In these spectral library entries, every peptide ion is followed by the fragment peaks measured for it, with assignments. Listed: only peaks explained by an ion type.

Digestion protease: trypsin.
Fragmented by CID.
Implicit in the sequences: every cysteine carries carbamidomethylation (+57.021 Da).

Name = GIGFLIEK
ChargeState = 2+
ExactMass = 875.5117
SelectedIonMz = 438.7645
|m/z|интенсивность %|отнесение|
|---|---|---|
|258.145|1|y2-H2O+|
|502.335|6|y4+|
|649.388|5|y5+|
|706.413|100|y6+|
|712.396|2|b7-H2O+|
|730.404|3|b7+|
Confidence in the match: very high